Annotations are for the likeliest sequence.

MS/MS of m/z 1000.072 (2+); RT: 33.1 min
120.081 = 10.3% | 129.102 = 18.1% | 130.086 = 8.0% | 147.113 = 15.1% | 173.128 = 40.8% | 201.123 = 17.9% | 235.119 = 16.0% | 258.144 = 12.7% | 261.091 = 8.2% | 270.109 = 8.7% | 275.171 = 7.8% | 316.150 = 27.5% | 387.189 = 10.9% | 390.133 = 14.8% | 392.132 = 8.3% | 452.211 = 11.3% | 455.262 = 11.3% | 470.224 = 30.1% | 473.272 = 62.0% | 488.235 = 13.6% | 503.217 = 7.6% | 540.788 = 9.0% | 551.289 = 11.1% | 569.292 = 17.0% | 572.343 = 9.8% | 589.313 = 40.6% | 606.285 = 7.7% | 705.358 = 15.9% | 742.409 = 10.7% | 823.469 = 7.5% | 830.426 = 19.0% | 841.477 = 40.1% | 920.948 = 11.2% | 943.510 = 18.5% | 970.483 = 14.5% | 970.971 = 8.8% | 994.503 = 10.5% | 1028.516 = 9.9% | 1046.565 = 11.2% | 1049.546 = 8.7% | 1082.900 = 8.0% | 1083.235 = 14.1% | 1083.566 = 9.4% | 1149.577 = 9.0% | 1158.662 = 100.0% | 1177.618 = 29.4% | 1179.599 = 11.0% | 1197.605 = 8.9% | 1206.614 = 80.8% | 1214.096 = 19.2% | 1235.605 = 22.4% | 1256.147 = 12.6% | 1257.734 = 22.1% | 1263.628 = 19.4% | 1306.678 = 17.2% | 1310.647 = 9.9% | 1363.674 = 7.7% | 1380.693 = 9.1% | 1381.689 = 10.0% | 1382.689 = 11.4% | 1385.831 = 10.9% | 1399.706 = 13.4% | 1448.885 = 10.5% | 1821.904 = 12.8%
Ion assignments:
imm(F) 120.081
b8 742.409
b9-H2O 823.469
b9 841.477
y10 1158.662
y11 1257.734
y12 1385.831
Top hit: VSVGAAEKVPFIQVTNLAR
Est. probability: 0.60
Other candidates: another sequence or form (confidence 0.40)
Likely also present: SLDATVPYYRDALGLGEPHIEEVPTQK, 3+, precursor 1000.18. Ions: y1 147.113, b2 201.123, y2 275.171, b3 316.150, b4 387.189, y4 473.272, b5 488.235, y5 572.343, y7 830.426, y8 943.510, y10 1177.618, b17 1821.904

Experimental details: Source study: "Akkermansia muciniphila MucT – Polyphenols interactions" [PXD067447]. Sample species: Akkermansia muciniphila ATCC BAA-835. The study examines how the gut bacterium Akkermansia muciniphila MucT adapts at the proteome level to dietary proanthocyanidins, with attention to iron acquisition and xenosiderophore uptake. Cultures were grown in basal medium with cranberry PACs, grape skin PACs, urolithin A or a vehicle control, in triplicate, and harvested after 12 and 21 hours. Sample details: strain: MucT (ATCC BAA-835); material: cells; medium: basal medium; treatment: vehicle control; time: 21 h. The protease used was trypsin. These are HCD spectra acquired on Orbitrap Exploris 480.